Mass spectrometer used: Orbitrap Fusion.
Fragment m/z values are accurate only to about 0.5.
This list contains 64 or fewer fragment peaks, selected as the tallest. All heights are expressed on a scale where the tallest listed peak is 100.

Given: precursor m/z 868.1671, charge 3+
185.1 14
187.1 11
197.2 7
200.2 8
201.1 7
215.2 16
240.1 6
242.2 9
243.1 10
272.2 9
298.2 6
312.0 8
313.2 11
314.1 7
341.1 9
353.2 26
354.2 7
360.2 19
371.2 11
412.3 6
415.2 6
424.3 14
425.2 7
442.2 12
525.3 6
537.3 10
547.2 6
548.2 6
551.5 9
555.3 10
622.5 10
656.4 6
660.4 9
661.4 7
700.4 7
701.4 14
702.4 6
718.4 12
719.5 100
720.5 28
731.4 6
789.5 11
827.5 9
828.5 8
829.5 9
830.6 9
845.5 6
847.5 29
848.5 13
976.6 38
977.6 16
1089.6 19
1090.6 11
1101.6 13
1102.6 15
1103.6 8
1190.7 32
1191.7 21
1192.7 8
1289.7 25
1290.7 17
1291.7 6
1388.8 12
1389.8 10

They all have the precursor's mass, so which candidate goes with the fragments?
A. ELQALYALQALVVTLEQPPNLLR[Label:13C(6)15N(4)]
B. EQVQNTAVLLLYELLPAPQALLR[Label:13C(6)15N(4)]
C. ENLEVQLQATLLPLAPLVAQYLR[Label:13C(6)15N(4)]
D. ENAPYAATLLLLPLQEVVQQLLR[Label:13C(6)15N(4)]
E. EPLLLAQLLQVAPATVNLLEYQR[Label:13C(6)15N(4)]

Candidate A, ELQALYALQALVVTLEQPPNLLR[Label:13C(6)15N(4)]. Per candidate, the matched b and y ions number 21 for A, 6 for B, 4 for C, 3 for D and 4 for E.

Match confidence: very strong, 99%
Interpreted peaks:
* 719.5 = y6
* 976.6 = y8
* 1190.7 = y10
* 847.5 = y7
* 720.5 = y6 isotope
* 353.2 = b3-H2O
* 1289.7 = y11
* 1191.7 = y10 isotope
* 1089.6 = y9
* 1290.7 = y11 isotope
* 977.6 = y8 isotope
* 215.2 = a2
* 185.1 = y1
* 424.3 = y7++ or b4-H2O
* 701.4 = y6-H2O or b6-NH3
* 1101.6 = b10
* 848.5 = y7 isotope
* 442.2 = b4
* 718.4 = b6
* 1388.8 = y12
* 371.2 = b3
* 1090.6 = y9 isotope
* 789.5 = b7
* 537.3 = b5-H2O
* 1389.8 = y12 isotope
* 243.1 = b2
* 622.5 = y5
* 555.3 = b5
* 551.5 = b10++
* 829.5 = y7-H2O
* 312.0 = y5++
* 700.4 = b6-H2O
* 525.3 = y4
* 298.2 = y2